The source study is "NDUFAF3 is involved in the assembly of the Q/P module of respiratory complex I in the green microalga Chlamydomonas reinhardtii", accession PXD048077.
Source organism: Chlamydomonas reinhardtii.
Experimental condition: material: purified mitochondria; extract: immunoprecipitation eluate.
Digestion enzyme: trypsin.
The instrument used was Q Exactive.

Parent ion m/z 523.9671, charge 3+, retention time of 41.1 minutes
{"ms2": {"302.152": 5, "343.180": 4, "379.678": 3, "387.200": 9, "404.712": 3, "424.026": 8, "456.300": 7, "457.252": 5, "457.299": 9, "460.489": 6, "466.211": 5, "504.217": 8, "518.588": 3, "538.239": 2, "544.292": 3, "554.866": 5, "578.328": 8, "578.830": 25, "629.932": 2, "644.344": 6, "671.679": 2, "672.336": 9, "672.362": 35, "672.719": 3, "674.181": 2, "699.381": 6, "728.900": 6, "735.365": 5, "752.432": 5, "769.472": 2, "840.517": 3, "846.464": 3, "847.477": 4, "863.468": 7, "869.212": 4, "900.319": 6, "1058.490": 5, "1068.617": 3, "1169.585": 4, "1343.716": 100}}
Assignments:
456.300,y4+
769.472,y7+ +QGK
840.517,y8+ +A
1068.617,y10+ +ID
578.328,y11++ +S
1343.716,y13+ +GM
672.362,y13++
728.900,y14++ +I
752.432,y7-NH3+
302.152,int. IGM
Likeliest peptide: IIGMSIDAQGKPALR - 0.99
Modifications: none
Monoisotopic mass: 1568.8708 Da
Intensity explained: 51%
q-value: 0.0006
Species: Chlamydomonas reinhardtii
Observed mass: 1568.879 Da
Order not shown by the fragments: G3-M4, I6-D7, Q9-K11, P12-R15